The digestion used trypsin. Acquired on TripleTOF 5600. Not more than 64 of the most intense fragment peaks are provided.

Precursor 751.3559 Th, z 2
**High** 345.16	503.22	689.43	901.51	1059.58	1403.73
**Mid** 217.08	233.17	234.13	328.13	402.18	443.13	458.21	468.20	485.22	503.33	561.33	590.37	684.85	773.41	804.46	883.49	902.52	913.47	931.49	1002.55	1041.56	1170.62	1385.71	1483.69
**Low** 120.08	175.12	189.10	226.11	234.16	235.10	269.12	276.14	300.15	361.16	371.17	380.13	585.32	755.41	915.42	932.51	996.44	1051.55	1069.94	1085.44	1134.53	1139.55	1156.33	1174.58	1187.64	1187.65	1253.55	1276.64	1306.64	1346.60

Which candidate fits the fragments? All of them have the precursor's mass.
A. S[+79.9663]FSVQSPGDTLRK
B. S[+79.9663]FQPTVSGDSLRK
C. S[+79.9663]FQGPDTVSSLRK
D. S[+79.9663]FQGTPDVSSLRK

Selected: D, S[+79.9663]FQGTPDVSSLRK. Count of matched b and y ions: 1 for A, 4 for B, 7 for C and 9 for D.

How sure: high
Annotated peaks: imm F (120.08), b3-98 (345.16), b4-98 (402.18), b3 (443.13), b5-98 (503.22), y4 (503.33), y11-18^2+ (585.32), y5 (590.37), y6 (689.43), y7 (804.46), y8-18 (883.49), y8 (901.51), y9 (1002.55), y10-18 (1041.56), y10 (1059.58), y11-17 (1170.62), y11 (1187.64)